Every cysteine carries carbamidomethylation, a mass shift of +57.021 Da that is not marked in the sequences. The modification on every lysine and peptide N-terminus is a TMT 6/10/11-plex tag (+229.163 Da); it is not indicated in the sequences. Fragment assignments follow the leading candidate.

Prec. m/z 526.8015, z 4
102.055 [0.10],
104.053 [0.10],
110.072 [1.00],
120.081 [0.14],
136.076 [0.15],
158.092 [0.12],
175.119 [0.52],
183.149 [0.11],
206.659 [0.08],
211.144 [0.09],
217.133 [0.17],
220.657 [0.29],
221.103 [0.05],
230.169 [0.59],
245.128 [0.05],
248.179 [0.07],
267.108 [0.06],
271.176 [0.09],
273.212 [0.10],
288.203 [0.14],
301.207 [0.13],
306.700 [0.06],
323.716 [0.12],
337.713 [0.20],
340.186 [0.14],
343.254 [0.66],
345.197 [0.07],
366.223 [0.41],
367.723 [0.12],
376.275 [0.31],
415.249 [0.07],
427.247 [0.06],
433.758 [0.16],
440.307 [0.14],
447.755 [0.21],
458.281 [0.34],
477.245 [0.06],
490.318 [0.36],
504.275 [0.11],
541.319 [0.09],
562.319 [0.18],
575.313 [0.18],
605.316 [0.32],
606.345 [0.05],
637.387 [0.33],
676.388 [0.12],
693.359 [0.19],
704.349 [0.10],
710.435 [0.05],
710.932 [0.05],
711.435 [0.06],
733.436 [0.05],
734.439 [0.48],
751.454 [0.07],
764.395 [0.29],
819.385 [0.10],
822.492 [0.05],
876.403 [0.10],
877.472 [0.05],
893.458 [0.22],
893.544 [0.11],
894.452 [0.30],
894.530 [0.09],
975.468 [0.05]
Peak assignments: {"376.275": "y1", "490.318": "y2", "637.387": "y3", "734.439": "y4", "367.723": "y4++", "343.254": "b1", "440.307": "b2", "337.713": "b4++", "366.223": "b5++", "447.755": "b6++", "340.186": "PLE internal", "477.245": "PLEH internal", "102.055": "Imm-E", "110.072": "Imm-H", "120.081": "Imm-F", "136.076": "Imm-Y", "230.169": "whole tag"}
Shortlist:
1. LPPHGYPLEHPFNK, 0.99
Modifications: only the fixed ones; Chemical formula: C95[13C]8H152N22[15N]2O23; Calculated mass: 2103.1671 Da; Precursor error: +4.6 ppm; Share of listed intensity explained: 47%; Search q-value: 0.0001; Neutral mass: 2103.177 Da

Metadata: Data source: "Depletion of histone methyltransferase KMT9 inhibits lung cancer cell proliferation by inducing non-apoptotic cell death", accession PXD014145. Species: Homo sapiens. Sample details: strain: A549; material: cells; time: 3 days after transfection; medium: DMEM with 10% fetal calf serum; mixed conditions: siControl and siKMT9alpha knock-down, 4 replicates each. Proteins were digested with trypsin. Spectra were recorded on Q Exactive using HCD fragmentation.